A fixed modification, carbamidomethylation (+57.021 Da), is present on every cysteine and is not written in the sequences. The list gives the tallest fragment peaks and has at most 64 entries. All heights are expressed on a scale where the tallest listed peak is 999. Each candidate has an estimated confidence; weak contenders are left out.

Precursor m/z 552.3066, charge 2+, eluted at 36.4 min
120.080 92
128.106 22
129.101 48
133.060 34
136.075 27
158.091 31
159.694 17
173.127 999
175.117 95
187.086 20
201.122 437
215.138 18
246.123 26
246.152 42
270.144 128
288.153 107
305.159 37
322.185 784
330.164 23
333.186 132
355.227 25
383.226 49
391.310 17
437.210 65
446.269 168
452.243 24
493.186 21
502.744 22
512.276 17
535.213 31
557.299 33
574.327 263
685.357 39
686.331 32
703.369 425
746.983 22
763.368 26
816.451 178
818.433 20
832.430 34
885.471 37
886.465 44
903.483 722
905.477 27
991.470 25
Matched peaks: 175.117: y1+; 246.152: y2+; 333.186: y3+; 446.269: y4+; 574.327: y5+; 703.369: y6+; 816.451: y7+; 903.483: y8+; 452.243: y8++; 201.122: b2+; 288.153: b3+; 158.091: y1-NH3+; 557.299: y5-NH3+; 685.357: y6-H2O+; 885.471: y8-H2O+; 270.144: b3-H2O+; 383.226: b4-H2O+; 173.127: a2+; 330.164: int. SLE
Best match: SLSLEQISAR [0.99]
PTMs: none | Elemental formula: C46H82N14O17 | Calculated monoisotopic mass: 1102.5982 Da | Error: +0.4 ppm | Intensity explained: 72% | Taxon: Caenorhabditis elegans

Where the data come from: The sample under study is from Caenorhabditis elegans. Sample details: material: embryos; treatment: heat stress (26 °C); extract: GFP-Trap immunoprecipitation. Peptides were produced with trypsin as the protease. These are HCD spectra acquired on Orbitrap Exploris 480.